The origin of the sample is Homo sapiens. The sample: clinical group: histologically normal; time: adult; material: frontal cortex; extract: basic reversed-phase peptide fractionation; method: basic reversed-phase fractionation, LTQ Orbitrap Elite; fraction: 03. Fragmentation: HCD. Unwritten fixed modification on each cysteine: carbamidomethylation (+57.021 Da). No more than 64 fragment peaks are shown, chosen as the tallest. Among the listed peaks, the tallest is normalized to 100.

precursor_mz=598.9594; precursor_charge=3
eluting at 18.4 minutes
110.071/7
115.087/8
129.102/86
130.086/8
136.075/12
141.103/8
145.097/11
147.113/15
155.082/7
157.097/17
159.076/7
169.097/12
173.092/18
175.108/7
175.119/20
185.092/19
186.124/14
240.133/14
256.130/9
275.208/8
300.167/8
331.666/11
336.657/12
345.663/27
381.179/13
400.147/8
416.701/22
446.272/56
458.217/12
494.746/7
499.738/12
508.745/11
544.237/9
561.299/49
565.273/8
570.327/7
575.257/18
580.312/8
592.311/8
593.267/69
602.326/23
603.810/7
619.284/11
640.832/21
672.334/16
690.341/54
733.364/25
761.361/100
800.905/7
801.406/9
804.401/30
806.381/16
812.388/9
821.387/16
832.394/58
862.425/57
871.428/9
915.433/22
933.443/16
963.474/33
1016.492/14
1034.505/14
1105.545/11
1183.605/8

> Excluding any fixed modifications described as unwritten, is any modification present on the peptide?
Yes. The peptide carries the following: deamidation on N13.

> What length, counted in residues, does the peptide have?
The peptide is 18 residues long.

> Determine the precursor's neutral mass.
1793.856 Da. Working: subtract the proton mass 1.00728 from the m/z, then multiply by 3.

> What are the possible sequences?
GREYSPAATTAEN(+0.98)GGGKK
Conf.: 0.99

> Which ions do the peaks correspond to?
  129.102 y1-18
  130.086 y1-17
  136.075 immonium Y
  141.103 internal PA-28
  145.097 internal AT-28
  147.113 y1
  155.082 internal AT-18
  157.097 internal SP-28
  169.097 internal PA
  173.092 internal AT
  185.092 internal SP
  186.124 internal GK
  240.133 internal PAA
  256.130 internal SPA
  275.208 y2
  300.167 internal GGGK
  336.657 b6-18^2
  345.663 b6^2
  381.179 b7^2
  416.701 b8^2
  446.272 y5
  458.217 b9-18^2
  508.745 b10-18^2
  561.299 y6
  565.273 a5
  575.257 b5-18
  593.267 b5
  672.334 y7-18
  690.341 y7
  733.364 a7
  761.361 b7
  804.401 a8
  832.394 b8
  862.425 y9
  915.433 b9-18
  933.443 b9
  963.474 y10

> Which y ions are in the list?
y1, y2, y5, y6, y7, y9 and y10.

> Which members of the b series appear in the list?
b5, b6, b7, b8 and b9.

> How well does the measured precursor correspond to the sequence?
The calculated m/z comes out at 598.9587, for an error of +1.1 ppm.